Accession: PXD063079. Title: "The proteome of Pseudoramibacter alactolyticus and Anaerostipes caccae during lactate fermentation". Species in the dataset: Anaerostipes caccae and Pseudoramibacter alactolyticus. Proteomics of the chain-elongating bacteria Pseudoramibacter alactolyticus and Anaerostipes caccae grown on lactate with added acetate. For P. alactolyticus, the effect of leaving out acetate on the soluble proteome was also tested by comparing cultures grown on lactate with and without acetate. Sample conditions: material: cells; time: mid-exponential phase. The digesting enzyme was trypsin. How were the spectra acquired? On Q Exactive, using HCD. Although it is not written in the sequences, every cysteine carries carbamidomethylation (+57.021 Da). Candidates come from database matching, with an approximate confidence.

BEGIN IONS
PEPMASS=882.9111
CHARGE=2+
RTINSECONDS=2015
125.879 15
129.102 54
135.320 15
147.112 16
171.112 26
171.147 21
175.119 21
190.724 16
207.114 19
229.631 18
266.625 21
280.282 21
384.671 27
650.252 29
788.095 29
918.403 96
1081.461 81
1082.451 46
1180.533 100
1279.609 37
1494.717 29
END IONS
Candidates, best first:
  IGADEVVYPEEEMGAR (fairly high)
Calculated monoisotopic mass: 1763.8036 Da
Bonds covered: 6 of 15
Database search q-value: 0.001
From protein: TrkA N-terminal domain protein (ANACAC_00238, B0M9L1)
Residues: 139-154
Species: Anaerostipes caccae
Precursor neutral mass: 1763.808 Da
Ion assignments: {"b2": 171.112, "y1": 175.119, "y8": 918.403, "y9": 1081.461, "y10": 1180.533, "y11": 1279.609}